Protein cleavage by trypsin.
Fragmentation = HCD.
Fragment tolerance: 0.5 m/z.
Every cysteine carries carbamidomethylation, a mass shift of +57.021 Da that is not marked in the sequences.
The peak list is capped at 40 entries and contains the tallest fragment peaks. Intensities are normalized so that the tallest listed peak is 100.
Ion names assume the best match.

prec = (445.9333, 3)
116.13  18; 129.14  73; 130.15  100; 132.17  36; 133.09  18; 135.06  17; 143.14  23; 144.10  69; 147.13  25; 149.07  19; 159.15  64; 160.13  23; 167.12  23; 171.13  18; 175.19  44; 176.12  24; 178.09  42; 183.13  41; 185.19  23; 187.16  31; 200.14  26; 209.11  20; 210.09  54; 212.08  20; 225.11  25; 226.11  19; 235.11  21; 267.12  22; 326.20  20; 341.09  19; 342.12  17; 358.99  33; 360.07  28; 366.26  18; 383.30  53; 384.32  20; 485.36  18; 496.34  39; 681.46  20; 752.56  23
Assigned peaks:
175.19,y1
200.14,a2
366.26,y3-NH3
383.30,y3
384.32,y3 M+1
485.36,b5
496.34,y4
681.46,y6
752.56,y7
Putative IDs:
1. KVVTGVANALAHR: 99%
Formula: C58H102N20O16
Error: -0.1 ppm
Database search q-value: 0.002
Measured neutral mass: 1334.778 Da
Termini: one end was not made by the enzyme
Order not fixed by the main ion series: K1-G5, N8-A9, A11-H12